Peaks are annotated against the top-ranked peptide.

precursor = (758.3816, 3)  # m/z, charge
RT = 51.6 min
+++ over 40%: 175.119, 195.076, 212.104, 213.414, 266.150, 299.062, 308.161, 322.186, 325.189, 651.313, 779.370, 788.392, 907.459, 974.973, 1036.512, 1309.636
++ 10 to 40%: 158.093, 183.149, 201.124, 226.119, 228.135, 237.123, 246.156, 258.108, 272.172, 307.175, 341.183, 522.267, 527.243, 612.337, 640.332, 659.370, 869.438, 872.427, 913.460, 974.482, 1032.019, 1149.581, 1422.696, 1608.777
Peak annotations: 175.12 y1 +R | 322.19 y2 +F | 226.12 y3++ +E | 522.27 y4 +A | 651.31 y5 +E | 779.37 y6 +Q | 907.46 y7 +K | 1036.51 y8 +E | 1149.58 y9 +L | 1309.64 y10 +C(+57.02) | 1422.70 y11 +I | 1608.78 y13 +DA | 974.97 y16++ +PDK | 212.10 b2 +NP | 325.19 b3 +L | 158.09 y1-NH3 | 195.08 b2-NH3 | 307.18 b3-H2O | 308.16 b3-NH3 | 258.11 internal QE | 341.18 internal PDK | 640.33 internal PDKDAI
Peptide matches:
1) NPLPDKDAIC(+57.02)LEKQEAEFR | very high, 99%
Modifications: carbamidomethylation on C10; Chemical formula: C98H157N27O33S; Calculated monoisotopic mass: 2272.1158 Da; Mass error: +3.2 ppm; Share of listed intensity explained: 68%; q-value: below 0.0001; Protein's organism: Dreissena polymorpha

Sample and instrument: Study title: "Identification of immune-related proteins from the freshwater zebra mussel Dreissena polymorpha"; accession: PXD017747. In terms of species, the sample is from Dreissena polymorpha. Cleaved with trypsin. The experiment used Q Exactive HF as its mass spectrometer.